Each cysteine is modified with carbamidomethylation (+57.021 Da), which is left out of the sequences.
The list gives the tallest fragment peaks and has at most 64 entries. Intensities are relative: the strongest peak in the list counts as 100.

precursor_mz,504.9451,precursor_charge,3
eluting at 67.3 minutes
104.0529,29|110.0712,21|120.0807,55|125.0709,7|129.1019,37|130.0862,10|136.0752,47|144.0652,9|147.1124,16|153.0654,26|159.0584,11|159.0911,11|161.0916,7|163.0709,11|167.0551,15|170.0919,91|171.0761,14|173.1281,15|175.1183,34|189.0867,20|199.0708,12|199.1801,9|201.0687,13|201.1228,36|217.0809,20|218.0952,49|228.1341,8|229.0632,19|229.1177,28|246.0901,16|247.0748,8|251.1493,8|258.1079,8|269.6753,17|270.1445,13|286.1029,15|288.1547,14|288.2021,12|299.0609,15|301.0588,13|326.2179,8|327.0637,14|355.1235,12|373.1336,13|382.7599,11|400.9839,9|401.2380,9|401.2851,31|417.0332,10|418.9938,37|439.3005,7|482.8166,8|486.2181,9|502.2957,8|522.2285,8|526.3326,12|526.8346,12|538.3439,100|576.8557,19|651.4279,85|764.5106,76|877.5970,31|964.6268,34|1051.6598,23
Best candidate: NMDTSSLLIHLIR, probability 99%
Molecular formula: C65H113N19O20S | Precursor mass error: +0.3 ppm | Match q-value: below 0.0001 | From protein: Leucine-rich PPR motif-containing protein, mitochondrial-like (LOC116300072, A0A6P8IET1) | Residues: 982-994 | Measured neutral mass: 1511.813 Da
Assignments:
104.0529,29 = imm M|110.0712,21 = imm H|120.0807,55 = none|125.0709,7 = none|129.1019,37 = none|130.0862,10 = none|136.0752,47 = none|144.0652,9 = none|147.1124,16 = none|153.0654,26 = none|159.0584,11 = none|159.0911,11 = none|161.0916,7 = TS-CO internal|163.0709,11 = none|167.0551,15 = none|170.0919,91 = none|171.0761,14 = TS-H2O internal|173.1281,15 = SL-CO internal|175.1183,34 = y1|189.0867,20 = TS internal|199.0708,12 = DT-H2O internal|199.1801,9 = none|201.0687,13 = none|201.1228,36 = SL internal|217.0809,20 = DT internal|218.0952,49 = a2|228.1341,8 = none|229.0632,19 = b2-NH3|229.1177,28 = none|246.0901,16 = b2|247.0748,8 = MD internal|251.1493,8 = IH internal|258.1079,8 = none|269.6753,17 = y4(2+)|270.1445,13 = SSL-H2O internal|286.1029,15 = none|288.1547,14 = SSL internal|288.2021,12 = y2|299.0609,15 = none|301.0588,13 = none|326.2179,8 = y5(2+)|327.0637,14 = none|355.1235,12 = none|373.1336,13 = none|382.7599,11 = y6(2+)|400.9839,9 = none|401.2380,9 = SSLL internal|401.2851,31 = y3|417.0332,10 = none|418.9938,37 = none|439.3005,7 = y7(2+)|482.8166,8 = y8(2+)|486.2181,9 = none|502.2957,8 = none|522.2285,8 = none|526.3326,12 = y9(2+)|526.8346,12 = y9(2+)+i|538.3439,100 = y4|576.8557,19 = y10(2+)|651.4279,85 = y5|764.5106,76 = y6|877.5970,31 = y7|964.6268,34 = y8|1051.6598,23 = y9

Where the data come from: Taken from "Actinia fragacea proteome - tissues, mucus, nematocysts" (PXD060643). In terms of species, the sample is from Actinia fragacea. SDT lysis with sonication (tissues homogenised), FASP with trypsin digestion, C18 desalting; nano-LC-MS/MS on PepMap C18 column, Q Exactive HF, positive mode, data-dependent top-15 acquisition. Recorded for this sample: material: nematocysts; extract: SDT buffer protein extract, trypsin digest. The proteins were cleaved with trypsin. Spectrometer: Q Exactive HF.